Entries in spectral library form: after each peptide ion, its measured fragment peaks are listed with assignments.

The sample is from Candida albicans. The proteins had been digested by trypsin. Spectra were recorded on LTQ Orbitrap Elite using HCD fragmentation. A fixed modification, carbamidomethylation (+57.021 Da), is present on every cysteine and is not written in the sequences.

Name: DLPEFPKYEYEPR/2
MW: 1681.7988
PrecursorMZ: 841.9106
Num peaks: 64
110.072 6
120.082 17 imm(F)
129.103 16
130.088 4
133.044 4
136.076 13 imm(Y)
147.114 9
167.082 8
175.120 20 y1
199.109 8
199.182 4
200.141 5
201.125 16 a2
213.162 3
215.141 4
226.156 6
227.104 31
228.137 10
229.119 4 b2
246.129 5
255.148 4 y2-NH3
258.147 4
260.200 4
272.173 23 y2
274.189 6
282.110 18
288.204 10
300.121 37
326.175 4 b3
335.195 5
360.195 3
362.172 4
368.232 5
374.174 9 int. PEF
385.211 16
413.205 35
419.160 4
512.274 14
541.276 3 y8++
541.773 4 y8++ 13C
564.278 4 y4
584.840 4
614.809 6 y9++
629.337 4
727.856 20 y11++
799.488 7
810.386 4
812.505 24
824.502 3
843.514 100
856.386 8 y6
941.549 5
983.530 4
984.498 4 y7
1038.568 4
1055.582 24
1081.538 30 y8
1152.665 3
1168.676 23
1228.606 5 y9
1260.634 4
1267.753 7
1268.757 7
1454.715 5 y11
Certainty: 99%